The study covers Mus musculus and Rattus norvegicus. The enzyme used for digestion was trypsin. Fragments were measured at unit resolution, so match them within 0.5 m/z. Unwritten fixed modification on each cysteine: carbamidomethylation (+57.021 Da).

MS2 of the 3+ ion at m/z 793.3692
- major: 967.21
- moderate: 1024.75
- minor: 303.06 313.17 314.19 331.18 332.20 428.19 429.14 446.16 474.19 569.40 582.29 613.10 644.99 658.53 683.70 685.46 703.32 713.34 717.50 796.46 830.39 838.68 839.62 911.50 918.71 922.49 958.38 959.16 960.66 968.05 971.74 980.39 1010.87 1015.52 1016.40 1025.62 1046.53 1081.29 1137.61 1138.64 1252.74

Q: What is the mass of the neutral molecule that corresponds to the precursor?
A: 2377.086 Da, where the mass equals 3 times (m/z − 1.00728).

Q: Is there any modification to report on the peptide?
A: No, nothing to report.

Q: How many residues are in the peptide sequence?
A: It contains 20 residues.

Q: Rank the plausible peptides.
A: CGIDPCPNLVDCFISRPTEK
Reliability: 99%

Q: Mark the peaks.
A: 303.06 [a(3)]; 331.18 [b(3)]; 428.19 [b(4)-H2O]; 429.14 [b(4)-H2O isotope]; 446.16 [b(4)]; 569.40 [y(9)^2]; 644.99 [y(16)^3]; 838.68 [y(14)^2]; 918.71 [y(15)^2]; 967.21 [y(16)^2]; 1015.52 [y(17)-H2O^2]; 1024.75 [y(17)^2]; 1081.29 [y(18)^2]; 1137.61 [y(9)]; 1138.64 [y(9) isotope]

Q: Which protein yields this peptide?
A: Gap junction beta-6 protein (Gjb6, P70689, Mus musculus), residues 169 to 188; the same sequence is also encoded elsewhere (other genes: 1).

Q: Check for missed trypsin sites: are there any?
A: Zero missed sites.

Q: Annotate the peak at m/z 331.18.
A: The peak at m/z 331.18 is the ion b(3), which here means the first 3 residues (CGI), charge 1+.